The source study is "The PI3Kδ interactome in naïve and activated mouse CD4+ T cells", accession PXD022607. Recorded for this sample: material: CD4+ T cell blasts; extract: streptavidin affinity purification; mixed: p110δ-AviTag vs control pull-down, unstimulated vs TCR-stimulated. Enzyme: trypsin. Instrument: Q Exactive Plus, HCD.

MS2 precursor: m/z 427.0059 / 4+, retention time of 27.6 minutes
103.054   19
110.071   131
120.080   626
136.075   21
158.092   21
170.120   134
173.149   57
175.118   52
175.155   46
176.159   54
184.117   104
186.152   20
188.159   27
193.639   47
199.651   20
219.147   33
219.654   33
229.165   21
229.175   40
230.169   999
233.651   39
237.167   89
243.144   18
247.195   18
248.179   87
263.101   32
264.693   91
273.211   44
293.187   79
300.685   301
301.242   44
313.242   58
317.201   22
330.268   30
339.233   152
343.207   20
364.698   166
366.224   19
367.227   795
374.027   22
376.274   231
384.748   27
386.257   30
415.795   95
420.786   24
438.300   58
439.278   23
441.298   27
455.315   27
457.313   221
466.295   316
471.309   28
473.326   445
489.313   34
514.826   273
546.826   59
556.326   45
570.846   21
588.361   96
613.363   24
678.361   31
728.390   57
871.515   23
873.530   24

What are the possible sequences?
[TMT6plex]-HVFDM[Oxidation]K[TMT6plex]PK[TMT6plex] (0.99)

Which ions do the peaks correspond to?
y1: 376.274
y2: 473.326
y2(2+): 237.167
y3(2+): 415.795
y4(2+): 489.313
y5(2+): 546.826
b1: 367.227
b1(2+): 184.117
b2: 466.295
b2(2+): 233.651
b3: 613.363
b4: 728.390
b4(2+): 364.698
y2-18: 455.315
y4-64(2+): 457.313
y5-64(2+): 514.826
a1: 339.233
a2: 438.300
int. FD: 263.101
imm(H): 110.071
imm(F): 120.080
whole tag: 230.169

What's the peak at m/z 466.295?
The ion observed at m/z 466.295 is b2. It represents the first 2 residues (HV), charge 1+.